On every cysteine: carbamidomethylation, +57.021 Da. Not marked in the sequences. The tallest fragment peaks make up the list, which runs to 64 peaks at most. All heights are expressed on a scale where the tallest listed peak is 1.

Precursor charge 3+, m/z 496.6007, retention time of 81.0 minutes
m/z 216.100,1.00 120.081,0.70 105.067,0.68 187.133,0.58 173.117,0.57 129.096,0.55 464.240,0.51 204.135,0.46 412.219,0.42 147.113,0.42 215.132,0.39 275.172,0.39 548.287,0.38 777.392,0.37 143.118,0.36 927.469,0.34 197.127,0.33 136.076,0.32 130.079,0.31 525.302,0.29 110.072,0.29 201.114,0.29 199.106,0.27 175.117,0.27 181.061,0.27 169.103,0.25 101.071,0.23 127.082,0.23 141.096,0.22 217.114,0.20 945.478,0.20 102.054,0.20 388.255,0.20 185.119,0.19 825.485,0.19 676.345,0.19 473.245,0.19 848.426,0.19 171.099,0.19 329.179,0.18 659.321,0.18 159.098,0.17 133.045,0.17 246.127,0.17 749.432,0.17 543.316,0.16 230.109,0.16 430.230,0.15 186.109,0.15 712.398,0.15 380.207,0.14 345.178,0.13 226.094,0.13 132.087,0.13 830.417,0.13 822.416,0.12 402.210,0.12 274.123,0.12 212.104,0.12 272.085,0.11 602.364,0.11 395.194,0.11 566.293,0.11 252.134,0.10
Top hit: SQLTLPATQCLAGK
How sure: 0.99
Precursor mass error: -0.7 ppm
Intensity explained: 40%
Protein match: Immunoglobulin heavy constant alpha 1 (IGHA1, P01876)
Residues: 68-81
Protein's organism: Homo sapiens
Residues the ladder does not order: S1-Q2
Explained peaks: 216.10 -> b2, 464.24 -> y9-H2O++, 204.14 -> y2, 412.22 -> b4-H2O, 147.11 -> y1, 275.17 -> y3, 548.29 -> y5, 777.39 -> y7, 927.47 -> y9-H2O, 525.30 -> b5-H2O, 101.07 -> immonium Q, 945.48 -> y9, 388.26 -> y4, 676.35 -> y6, 473.25 -> y9++, 848.43 -> y8, 329.18 -> b3, 659.32 -> y6-NH3, 133.05 -> immonium C(cam), 543.32 -> b5, 430.23 -> b4, 830.42 -> y8-H2O

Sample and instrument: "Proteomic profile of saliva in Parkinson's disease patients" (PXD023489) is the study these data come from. organism=Homo sapiens. Conditions of this sample: material: saliva. Peptides were produced with trypsin as the protease. For these measurements the instrument was Q Exactive.